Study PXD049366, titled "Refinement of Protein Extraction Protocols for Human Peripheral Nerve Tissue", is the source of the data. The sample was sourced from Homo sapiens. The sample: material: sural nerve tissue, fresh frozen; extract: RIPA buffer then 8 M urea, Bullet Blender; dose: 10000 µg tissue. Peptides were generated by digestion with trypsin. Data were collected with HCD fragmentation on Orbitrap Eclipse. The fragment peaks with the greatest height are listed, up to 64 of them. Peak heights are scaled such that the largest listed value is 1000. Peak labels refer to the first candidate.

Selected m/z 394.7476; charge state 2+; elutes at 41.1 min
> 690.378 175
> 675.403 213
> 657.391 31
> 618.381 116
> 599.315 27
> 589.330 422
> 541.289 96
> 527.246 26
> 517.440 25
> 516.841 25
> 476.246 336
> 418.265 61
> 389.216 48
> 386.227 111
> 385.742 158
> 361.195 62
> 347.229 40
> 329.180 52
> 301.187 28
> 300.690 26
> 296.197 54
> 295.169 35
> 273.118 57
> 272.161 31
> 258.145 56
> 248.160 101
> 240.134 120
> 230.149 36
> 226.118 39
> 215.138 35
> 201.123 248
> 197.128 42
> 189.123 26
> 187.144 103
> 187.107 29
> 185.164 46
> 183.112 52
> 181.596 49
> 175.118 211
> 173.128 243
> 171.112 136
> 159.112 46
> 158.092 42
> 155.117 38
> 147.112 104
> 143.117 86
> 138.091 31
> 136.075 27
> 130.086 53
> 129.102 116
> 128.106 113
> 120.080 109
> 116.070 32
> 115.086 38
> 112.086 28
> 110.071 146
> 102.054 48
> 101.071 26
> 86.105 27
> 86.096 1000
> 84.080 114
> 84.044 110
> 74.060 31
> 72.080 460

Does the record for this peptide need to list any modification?
None.

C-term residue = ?
K = lysine.

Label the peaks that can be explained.
147.112 is y1 +K, 248.160 is y2 +T, 347.229 is y3 +V, 418.265 is y4 +A, 618.381 is y6 +SL, 675.403 is y7 +G, 171.112 is b2 +LG, 258.145 is b3 +S, 129.102 is y1-H2O, 130.086 is y1-NH3, 201.123 is y4-NH3(2+), 300.690 is y6-H2O(2+), 657.391 is y7-H2O, 240.134 is b3-H2O, 143.117 is a2, 230.149 is a3, 385.742 is p-H2O(2+), 272.161 is int SLA, 329.180 is int GSLA, 72.080 is V immonium, 74.060 is T immonium, 84.080 is K-NH3 immonium, 86.096 is L/I immonium

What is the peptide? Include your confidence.
LGSLAVTK, probability 99%

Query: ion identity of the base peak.
The identity of the m/z 86.096 peak is L/I immonium: the immonium ion of leucine or isoleucine.

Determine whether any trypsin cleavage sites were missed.
Zero missed sites.

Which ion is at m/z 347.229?
The annotation at m/z 347.229 is y3, which stands for the last 3 residues (VTK), charge 1+.